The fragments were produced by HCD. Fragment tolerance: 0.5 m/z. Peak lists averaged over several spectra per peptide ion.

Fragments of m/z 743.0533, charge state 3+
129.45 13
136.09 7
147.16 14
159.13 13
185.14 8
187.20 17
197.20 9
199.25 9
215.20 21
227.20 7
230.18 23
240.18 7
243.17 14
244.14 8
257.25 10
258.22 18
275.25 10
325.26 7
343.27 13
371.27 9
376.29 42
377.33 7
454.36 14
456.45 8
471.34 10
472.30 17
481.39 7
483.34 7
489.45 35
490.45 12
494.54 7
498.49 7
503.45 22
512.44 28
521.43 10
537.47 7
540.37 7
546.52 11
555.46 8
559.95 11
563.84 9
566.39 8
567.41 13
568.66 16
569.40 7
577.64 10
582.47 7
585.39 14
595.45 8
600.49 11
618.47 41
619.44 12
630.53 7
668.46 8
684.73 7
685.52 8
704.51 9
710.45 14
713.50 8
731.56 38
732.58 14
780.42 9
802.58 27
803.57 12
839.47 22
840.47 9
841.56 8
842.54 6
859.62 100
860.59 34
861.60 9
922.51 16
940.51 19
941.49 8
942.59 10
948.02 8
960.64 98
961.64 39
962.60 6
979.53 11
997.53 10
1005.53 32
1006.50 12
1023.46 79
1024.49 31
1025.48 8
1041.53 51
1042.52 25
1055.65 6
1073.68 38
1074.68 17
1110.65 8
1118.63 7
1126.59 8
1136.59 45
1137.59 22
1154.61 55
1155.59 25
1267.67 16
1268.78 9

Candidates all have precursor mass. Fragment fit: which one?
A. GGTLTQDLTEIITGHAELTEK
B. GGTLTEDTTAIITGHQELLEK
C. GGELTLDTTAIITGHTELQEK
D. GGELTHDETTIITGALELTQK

Option D. Match counts for b and y ions: 5 for A, 2 for B, 8 for C and 23 for D.

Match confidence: confident
Assigned peaks: 859.62 (y_8), 960.64 (y_9), 1154.61 (b_11), 1041.53 (b_10), 1136.59 (b_11-18), 376.29 (y_3), 618.47 (y_5), 961.64 (y_9 iso1), 731.56 (y_6), 1073.68 (y_10), 489.45 (y_4), 860.59 (y_8 iso1), 512.44 (b_10-18^2), 802.58 (y_7), 1042.52 (b_10 iso1), 1155.59 (b_11 iso1), 839.47 (b_8), 1137.59 (b_11-18 iso1), 940.51 (b_9), 258.22 (y_2-17), 1074.68 (y_10 iso1), 1267.67 (b_12), 922.51 (b_9-18), 147.16 (y_1), 710.45 (b_7), 732.58 (y_6 iso1), 567.41 (a_6), 490.45 (y_4 iso1), 803.57 (y_7 iso1), 619.44 (y_5 iso1), 275.25 (y_2), 521.43 (b_10^2), 942.59 (y_9-18), 257.25 (y_2-18), 1268.78 (b_12 iso1), 840.47 (b_8 iso1), 595.45 (b_6), 941.49 (b_9 iso1), 537.47 (y_10^2), 377.33 (y_3 iso1), 1055.65 (y_10-18)